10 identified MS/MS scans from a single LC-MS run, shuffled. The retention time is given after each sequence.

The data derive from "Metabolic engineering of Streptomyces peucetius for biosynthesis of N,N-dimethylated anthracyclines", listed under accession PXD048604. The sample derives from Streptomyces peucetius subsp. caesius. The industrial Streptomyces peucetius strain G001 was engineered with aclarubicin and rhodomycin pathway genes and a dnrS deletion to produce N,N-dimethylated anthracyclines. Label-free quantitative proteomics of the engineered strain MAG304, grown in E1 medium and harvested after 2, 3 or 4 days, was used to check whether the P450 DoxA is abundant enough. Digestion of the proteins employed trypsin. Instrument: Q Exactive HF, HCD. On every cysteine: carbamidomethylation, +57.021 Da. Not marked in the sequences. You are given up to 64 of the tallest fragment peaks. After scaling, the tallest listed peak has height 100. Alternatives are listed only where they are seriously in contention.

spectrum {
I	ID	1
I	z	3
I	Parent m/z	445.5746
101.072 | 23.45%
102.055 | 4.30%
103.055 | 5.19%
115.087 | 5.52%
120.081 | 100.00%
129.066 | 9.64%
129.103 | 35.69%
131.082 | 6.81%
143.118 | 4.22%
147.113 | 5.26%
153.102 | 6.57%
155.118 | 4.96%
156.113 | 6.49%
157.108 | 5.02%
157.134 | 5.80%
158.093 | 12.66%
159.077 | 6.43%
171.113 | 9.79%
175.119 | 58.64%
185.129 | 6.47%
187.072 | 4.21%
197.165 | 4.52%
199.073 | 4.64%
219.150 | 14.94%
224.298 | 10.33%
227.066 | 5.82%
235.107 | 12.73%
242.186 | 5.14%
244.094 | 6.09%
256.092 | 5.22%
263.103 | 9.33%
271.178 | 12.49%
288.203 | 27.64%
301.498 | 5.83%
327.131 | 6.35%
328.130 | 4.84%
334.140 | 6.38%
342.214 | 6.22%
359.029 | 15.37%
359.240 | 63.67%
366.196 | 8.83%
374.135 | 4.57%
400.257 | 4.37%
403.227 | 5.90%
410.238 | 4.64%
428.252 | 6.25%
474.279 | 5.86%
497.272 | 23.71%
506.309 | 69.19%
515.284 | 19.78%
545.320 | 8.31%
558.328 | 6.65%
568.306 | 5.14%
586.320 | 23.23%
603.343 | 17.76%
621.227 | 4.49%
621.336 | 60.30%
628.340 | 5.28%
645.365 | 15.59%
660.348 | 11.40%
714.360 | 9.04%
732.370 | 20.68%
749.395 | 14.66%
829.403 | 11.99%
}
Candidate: KLGESAQDFALR
Reliability: 85%
Next best: KIGESAQDFALR, probability 15%
These differ only by I and L, which have the same mass.
Peak assignments for the leading candidate: 120.08 [Imm-F]; 506.31 [y4]; 359.24 [y3]; 621.34 [y5]; 175.12 [y1]; 288.20 [y2]; 497.27 [b5-H2O]; 101.07 [Imm-Q]; 586.32 [b6]; 732.37 [y6-NH3]; 515.28 [b5]; 749.40 [y6]; 235.11 [internal DF-CO]; 158.09 [y1-NH3]; 271.18 [y2-NH3]; 829.40 [b8]; 171.11 [internal LG]; 263.10 [internal DF]; 366.20 [y6-H2O++]; 131.08 [internal SA-CO]; 558.33 [a6]; 185.13 [internal AL]; 159.08 [internal SA]; 334.14 [internal DFA]; 428.25 [b4]; 342.21 [y3-NH3]; 244.09 [internal QD]; 157.13 [internal AL-CO]; 242.19 [b2]; 568.31 [b6-H2O]; 157.11 [y1-H2O]; 410.24 [b4-H2O]; 400.26 [a4]; 102.06 [Imm-E]; 143.12 [internal LG-CO]; 187.07 [internal GE]
Eluted at 34.5 min

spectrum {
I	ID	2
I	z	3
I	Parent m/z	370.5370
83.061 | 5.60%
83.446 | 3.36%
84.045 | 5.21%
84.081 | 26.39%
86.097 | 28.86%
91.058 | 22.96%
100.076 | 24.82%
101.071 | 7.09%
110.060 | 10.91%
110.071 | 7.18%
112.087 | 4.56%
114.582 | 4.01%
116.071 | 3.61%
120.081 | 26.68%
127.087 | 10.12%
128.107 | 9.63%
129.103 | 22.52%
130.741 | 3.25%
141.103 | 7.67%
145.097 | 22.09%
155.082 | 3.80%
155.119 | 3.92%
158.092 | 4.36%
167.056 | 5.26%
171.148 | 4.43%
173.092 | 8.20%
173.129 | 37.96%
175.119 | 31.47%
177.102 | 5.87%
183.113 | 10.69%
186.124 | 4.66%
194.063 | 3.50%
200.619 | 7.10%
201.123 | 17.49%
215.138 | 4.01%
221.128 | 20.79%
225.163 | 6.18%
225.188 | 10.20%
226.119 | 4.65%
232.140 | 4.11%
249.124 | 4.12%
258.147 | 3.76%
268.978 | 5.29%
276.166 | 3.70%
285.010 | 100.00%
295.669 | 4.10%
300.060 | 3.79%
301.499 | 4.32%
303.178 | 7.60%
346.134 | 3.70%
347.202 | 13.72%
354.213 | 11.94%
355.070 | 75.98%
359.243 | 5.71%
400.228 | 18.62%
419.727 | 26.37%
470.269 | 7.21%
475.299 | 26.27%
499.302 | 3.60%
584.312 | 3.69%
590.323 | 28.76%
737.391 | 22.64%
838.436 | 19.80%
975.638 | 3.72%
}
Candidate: ATVTFDKATR
Reliability: 99%
Peak assignments: 175.12 [y1]; 590.32 [y5]; 120.08 [Imm-F]; 84.08 [Imm-K-NH3]; 419.73 [y7++]; 475.30 [y4]; 737.39 [y6]; 145.10 [a2]; 838.44 [y7]; 347.20 [y3]; 173.09 [b2]; 112.09 [Imm-R-NH3]; 158.09 [y1-NH3]; 295.67 [y5++]; 155.08 [b2-H2O]; 276.17 [y2]
Eluted at 23.2 min

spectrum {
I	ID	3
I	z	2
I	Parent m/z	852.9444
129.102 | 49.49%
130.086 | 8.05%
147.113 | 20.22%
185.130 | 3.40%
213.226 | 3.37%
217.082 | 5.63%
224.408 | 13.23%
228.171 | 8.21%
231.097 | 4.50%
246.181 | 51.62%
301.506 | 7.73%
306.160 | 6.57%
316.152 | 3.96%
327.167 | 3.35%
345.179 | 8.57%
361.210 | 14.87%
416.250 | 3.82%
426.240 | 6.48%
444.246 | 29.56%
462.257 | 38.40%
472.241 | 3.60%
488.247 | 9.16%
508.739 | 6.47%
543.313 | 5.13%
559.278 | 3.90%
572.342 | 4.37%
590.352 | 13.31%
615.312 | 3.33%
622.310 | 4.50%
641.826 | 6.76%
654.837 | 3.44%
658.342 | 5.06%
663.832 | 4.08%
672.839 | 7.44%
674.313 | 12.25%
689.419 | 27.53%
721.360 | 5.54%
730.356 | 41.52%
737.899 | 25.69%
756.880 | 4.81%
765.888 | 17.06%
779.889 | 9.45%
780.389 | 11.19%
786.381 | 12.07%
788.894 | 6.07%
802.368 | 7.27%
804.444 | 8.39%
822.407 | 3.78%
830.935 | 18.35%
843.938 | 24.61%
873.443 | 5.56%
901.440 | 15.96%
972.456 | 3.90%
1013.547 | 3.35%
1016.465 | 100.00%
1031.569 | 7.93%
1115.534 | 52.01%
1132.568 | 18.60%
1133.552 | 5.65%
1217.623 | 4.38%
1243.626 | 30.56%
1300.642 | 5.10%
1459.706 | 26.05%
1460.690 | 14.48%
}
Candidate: TEARGDTAVDVKTDVK
Reliability: 99%
Peak assignments: 1016.47 [b10]; 1115.53 [b11]; 246.18 [y2]; 129.10 [y1-H2O]; 730.36 [b14++]; 462.26 [y4]; 1243.63 [b12]; 444.25 [y4-H2O]; 689.42 [y6]; 1459.71 [b14]; 737.90 [y14++]; 843.94 [p-H2O++]; 147.11 [y1]; 901.44 [b9]; 361.21 [y3]; 590.35 [y5]; 780.39 [b15++ iso1]; 779.89 [b15++]; 345.18 [internal KTD]; 804.44 [y7]; 228.17 [y2-H2O]; 130.09 [y1-NH3]; 672.84 [b13++]; 802.37 [b8]; 508.74 [b10++]; 217.08 [internal DT]; 873.44 [a9]; 231.10 [b2]; 622.31 [b12++]; 572.34 [y5-H2O]; 663.83 [b13-H2O++]; 316.15 [internal TDV]; 327.17 [internal KTD-H2O]
Eluted at 21.4 min

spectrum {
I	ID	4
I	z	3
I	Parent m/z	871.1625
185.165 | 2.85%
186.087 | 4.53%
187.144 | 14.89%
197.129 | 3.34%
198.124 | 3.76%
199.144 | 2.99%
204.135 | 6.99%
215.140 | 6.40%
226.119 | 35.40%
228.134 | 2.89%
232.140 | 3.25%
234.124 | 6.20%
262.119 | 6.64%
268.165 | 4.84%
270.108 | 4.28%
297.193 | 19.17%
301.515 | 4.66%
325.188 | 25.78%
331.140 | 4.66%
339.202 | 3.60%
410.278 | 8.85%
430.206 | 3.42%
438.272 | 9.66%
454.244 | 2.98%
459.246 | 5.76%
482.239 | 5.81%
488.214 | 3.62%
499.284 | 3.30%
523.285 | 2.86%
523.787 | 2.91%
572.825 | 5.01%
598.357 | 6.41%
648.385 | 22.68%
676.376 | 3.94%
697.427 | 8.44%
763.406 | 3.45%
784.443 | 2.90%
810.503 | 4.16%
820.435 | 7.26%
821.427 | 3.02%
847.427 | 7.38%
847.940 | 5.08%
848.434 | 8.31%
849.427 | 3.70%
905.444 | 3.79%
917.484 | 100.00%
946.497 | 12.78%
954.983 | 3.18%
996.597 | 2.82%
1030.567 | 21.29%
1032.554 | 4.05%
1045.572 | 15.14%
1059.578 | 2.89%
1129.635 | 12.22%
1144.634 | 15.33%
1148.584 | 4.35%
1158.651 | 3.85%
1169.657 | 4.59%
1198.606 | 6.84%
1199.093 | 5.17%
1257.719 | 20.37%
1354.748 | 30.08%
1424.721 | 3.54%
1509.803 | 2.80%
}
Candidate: NFSVGDKVVVVLPGAVLPGDFAIAAR
Reliability: 99%
Peak assignments: 917.48 [y9]; 226.12 [internal PGA]; 1354.75 [b13]; 325.19 [internal PGAV]; 648.39 [y6]; 1030.57 [y10]; 1257.72 [b12]; 1144.63 [b11]; 1045.57 [b10]; 946.50 [b9]; 1129.64 [y11]; 438.27 [internal PGAVL]; 847.43 [b8]; 820.44 [y8]; 262.12 [b2]; 234.12 [a2]; 459.25 [y9++]; 572.83 [b11++]; 268.17 [internal LPG]; 331.14 [b3-H2O]; 270.11 [internal PGD]; 488.21 [b5-NH3]; 339.20 [internal LPGA]; 763.41 [y7]; 430.21 [b4-H2O]; 199.14 [internal VV]; 523.79 [b10++ iso1]; 228.13 [internal GAV]; 523.29 [b10++]; 996.60 [y20++]
Eluted at 65.6 min

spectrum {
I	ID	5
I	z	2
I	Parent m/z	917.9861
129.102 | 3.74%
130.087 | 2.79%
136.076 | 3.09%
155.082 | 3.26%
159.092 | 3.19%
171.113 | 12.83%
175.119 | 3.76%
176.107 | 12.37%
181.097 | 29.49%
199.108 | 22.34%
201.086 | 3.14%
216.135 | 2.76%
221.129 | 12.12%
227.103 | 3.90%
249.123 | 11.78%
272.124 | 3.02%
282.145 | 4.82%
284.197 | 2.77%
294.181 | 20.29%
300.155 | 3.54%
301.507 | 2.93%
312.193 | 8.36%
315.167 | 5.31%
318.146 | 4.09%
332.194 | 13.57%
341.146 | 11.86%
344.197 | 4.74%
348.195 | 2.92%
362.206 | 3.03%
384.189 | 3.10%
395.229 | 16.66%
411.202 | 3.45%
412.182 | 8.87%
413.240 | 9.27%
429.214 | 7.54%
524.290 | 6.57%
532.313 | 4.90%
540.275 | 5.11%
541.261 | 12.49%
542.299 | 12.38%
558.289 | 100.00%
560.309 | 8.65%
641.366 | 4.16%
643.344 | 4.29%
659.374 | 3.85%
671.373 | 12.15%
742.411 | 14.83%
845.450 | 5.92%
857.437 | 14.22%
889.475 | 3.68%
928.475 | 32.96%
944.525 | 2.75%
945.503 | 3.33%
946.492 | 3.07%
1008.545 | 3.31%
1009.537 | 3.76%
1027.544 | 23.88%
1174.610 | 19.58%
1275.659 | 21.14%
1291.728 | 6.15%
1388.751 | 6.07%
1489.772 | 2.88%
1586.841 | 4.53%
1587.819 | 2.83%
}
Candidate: FTPTLTFVADALPENAK
Reliability: 99%
Peak assignments: 558.29 [y5]; 928.48 [y9]; 181.10 [internal TP-H2O]; 1027.54 [y10]; 199.11 [internal TP]; 1275.66 [y12]; 294.18 [internal PTL-H2O]; 1174.61 [y11]; 742.41 [y7]; 857.44 [y8]; 332.19 [y3]; 171.11 [internal VA]; 541.26 [y5-NH3]; 542.30 [b5-H2O]; 671.37 [y6]; 221.13 [a2]; 341.15 [internal PEN]; 249.12 [b2]; 413.24 [internal TPTL]; 412.18 [internal PENA]; 560.31 [b5]; 312.19 [internal PTL]; 1388.75 [y13]; 315.17 [y3-NH3]; 540.28 [y5-H2O]; 532.31 [a5]; 282.15 [internal TPT-H2O]; 344.20 [internal LTF-H2O]; 1586.84 [y15]; 643.34 [b6-H2O]; 227.10 [internal PE]; 659.37 [internal PTLTFV]; 1009.54 [y10-H2O]; 129.10 [y1-H2O]; 889.48 [b8-H2O]; 300.16 [internal TPT]; 362.21 [internal LTF]; 348.20 [internal TFV]; 130.09 [y1-NH3]
Eluted at 62.3 min

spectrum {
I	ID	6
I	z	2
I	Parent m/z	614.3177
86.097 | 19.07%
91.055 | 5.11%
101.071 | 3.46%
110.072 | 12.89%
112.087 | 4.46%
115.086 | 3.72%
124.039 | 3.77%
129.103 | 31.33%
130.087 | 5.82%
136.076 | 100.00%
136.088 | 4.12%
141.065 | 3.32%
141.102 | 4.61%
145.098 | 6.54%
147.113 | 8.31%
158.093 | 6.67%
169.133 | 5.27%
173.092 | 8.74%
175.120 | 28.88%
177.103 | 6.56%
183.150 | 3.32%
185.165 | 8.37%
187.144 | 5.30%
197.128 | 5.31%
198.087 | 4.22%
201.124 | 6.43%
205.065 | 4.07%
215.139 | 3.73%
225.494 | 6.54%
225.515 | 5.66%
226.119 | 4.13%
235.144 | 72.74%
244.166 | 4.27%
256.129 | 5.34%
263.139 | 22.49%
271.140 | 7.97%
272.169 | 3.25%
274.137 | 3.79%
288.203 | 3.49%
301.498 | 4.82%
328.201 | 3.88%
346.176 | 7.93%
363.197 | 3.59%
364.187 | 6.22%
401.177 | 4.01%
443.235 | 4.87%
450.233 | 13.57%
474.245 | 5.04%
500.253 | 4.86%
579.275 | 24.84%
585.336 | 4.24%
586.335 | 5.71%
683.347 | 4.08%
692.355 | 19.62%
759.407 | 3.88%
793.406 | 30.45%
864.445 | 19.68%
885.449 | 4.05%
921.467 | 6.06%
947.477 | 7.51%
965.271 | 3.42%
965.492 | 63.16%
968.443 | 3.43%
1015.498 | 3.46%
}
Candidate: YVTATIESTSR
Reliability: 99%
Peak assignments: 136.08 [Imm-Y]; 235.14 [a2]; 965.49 [y9]; 793.41 [y7]; 175.12 [y1]; 579.28 [y5]; 263.14 [b2]; 864.45 [y8]; 692.36 [y6]; 86.10 [Imm-L/I]; 450.23 [y4]; 173.09 [internal TA]; 346.18 [b3-H2O]; 947.48 [y9-H2O]; 158.09 [y1-NH3]; 145.10 [internal TA-CO]; 201.12 [internal VT]; 364.19 [b3]; 197.13 [internal TI-H2O]; 187.14 [internal TI-CO]; 474.25 [y9-H2O++]; 112.09 [Imm-R-NH3]; 215.14 [internal TI]; 363.20 [y3]
Eluted at 27.6 min

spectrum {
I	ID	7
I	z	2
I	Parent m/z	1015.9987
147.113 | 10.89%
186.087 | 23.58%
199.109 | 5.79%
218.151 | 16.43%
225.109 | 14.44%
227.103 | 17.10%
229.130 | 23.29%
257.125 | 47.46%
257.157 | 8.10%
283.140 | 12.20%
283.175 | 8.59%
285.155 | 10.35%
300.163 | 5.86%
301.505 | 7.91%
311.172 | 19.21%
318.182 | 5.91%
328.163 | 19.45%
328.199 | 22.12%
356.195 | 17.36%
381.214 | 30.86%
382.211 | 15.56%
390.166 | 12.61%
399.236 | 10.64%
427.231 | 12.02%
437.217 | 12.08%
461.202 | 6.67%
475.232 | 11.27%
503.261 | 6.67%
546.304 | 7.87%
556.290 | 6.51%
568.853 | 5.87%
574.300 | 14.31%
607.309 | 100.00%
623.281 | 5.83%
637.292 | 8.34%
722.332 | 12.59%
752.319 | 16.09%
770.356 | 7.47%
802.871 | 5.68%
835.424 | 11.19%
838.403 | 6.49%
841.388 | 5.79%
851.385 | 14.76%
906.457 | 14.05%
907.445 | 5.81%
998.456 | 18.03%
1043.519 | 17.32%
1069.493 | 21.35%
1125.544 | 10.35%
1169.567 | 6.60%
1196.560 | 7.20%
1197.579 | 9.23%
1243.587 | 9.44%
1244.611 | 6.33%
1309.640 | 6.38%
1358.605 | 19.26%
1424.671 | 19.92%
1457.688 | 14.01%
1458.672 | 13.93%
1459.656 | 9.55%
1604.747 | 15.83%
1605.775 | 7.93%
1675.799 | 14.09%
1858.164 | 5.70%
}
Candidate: AGGAVAFVDAEHALDPEYAK
Reliability: 99%
Peak assignments: 607.31 [y5]; 257.13 [b4]; 381.21 [y3]; 186.09 [b3]; 229.13 [a4]; 328.20 [a5]; 1424.67 [b15]; 1358.61 [y12]; 356.20 [b5]; 1043.52 [y9]; 227.10 [internal PE]; 218.15 [y2]; 1604.75 [y14]; 574.30 [b7]; 1675.80 [y15]; 906.46 [y8]; 1457.69 [y13]; 390.17 [internal PEY]; 722.33 [y6]; 437.22 [internal HALD]; 427.23 [b6]; 835.42 [y7]; 147.11 [y1]; 399.24 [a6]; 285.16 [internal GGAV]; 1125.54 [b12]; 1243.59 [y11]; 546.30 [a7]; 1196.56 [b13]; 461.20 [internal PEYA]; 556.29 [b7-H2O]; 838.40 [y15++]; 1309.64 [b14]; 318.18 [internal VAF]; 199.11 [internal PE-CO]; 802.87 [y14++]
Eluted at 51.3 min

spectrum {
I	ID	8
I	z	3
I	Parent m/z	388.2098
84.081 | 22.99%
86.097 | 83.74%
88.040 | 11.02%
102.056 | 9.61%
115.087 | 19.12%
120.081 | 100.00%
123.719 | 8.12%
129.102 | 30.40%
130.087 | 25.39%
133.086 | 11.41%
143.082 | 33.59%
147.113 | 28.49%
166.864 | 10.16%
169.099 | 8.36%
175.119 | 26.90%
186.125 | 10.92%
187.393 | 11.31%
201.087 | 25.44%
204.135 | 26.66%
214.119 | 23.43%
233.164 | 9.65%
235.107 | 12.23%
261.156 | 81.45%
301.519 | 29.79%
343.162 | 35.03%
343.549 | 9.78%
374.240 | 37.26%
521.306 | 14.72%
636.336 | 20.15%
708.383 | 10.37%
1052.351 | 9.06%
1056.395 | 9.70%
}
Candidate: AAAEIADFLGGK
Reliability: 99%
Peak assignments: 120.08 [Imm-F]; 86.10 [Imm-L/I]; 261.16 [y3]; 374.24 [y4]; 343.16 [b4]; 143.08 [b2]; 129.10 [y1-H2O]; 147.11 [y1]; 204.14 [y2]; 201.09 [internal AE]; 130.09 [y1-NH3]; 214.12 [b3]; 84.08 [Imm-K-NH3]; 636.34 [y6]; 115.09 [a2]; 521.31 [y5]; 88.04 [Imm-D]; 186.13 [a3]; 102.06 [Imm-E]
Eluted at 50.8 min

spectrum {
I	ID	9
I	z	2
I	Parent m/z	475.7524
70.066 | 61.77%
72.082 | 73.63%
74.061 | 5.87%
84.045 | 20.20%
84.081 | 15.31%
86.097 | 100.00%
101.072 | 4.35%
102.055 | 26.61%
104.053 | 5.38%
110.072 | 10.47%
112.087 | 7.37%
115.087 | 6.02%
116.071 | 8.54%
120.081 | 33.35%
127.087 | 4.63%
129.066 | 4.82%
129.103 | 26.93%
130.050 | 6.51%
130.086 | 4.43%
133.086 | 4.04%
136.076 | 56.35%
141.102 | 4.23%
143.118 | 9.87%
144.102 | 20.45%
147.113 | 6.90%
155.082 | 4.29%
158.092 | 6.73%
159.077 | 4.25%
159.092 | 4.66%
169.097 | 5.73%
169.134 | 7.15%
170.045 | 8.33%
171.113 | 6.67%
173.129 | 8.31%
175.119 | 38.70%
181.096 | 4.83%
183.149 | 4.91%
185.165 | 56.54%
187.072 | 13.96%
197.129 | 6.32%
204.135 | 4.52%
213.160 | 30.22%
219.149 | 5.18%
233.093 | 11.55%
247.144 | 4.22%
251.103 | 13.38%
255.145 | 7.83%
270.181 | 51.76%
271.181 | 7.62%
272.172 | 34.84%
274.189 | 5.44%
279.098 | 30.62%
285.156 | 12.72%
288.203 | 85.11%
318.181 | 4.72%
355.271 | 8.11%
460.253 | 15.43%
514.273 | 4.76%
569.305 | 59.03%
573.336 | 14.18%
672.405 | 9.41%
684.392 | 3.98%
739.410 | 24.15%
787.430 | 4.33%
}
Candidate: YDVIGDIR
Reliability: 99%
Peak assignments: 86.10 [Imm-L/I]; 288.20 [y2]; 72.08 [Imm-V]; 136.08 [Imm-Y]; 270.18 [internal VIG]; 175.12 [y1]; 279.10 [b2]; 460.25 [y4]; 573.34 [y5]; 251.10 [a2]; 672.41 [y6]; 112.09 [Imm-R-NH3]; 158.09 [y1-NH3]; 787.43 [y7]
Eluted at 39.9 min

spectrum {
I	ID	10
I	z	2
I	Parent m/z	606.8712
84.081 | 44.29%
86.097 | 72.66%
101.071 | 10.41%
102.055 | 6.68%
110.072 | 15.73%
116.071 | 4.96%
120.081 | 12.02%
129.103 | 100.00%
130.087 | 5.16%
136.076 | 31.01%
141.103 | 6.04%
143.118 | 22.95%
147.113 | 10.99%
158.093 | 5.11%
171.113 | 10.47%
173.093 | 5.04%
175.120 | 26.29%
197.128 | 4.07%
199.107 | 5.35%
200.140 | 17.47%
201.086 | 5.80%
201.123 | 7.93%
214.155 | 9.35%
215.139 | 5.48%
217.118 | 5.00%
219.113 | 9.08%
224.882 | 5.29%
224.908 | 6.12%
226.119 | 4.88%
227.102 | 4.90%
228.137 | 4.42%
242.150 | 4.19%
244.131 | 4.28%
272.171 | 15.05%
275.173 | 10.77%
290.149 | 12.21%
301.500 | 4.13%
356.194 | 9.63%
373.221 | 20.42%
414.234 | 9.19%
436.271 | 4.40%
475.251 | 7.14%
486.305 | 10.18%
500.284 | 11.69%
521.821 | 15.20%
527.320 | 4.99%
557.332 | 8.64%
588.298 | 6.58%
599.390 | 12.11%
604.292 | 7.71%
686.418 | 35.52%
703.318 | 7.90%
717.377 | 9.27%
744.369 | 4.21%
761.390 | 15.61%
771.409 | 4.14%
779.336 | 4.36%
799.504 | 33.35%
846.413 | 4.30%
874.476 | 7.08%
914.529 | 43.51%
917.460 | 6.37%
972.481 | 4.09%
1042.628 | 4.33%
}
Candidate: VAKDLSLLPTR
Reliability: 99%
Peak assignments: 86.10 [Imm-L/I]; 84.08 [Imm-K-NH3]; 914.53 [y8]; 686.42 [y6]; 799.50 [y7]; 175.12 [y1]; 143.12 [a2]; 373.22 [y3]; 200.14 [internal AK]; 521.82 [y9++]; 599.39 [y5]; 171.11 [b2]; 486.31 [y4]; 356.19 [y3-NH3]; 414.23 [b4]; 557.33 [y10++]; 201.12 [internal LS]; 199.11 [internal PT]; 158.09 [y1-NH3]; 527.32 [b5]; 1042.63 [y9]; 244.13 [internal KD]
Eluted at 38.2 min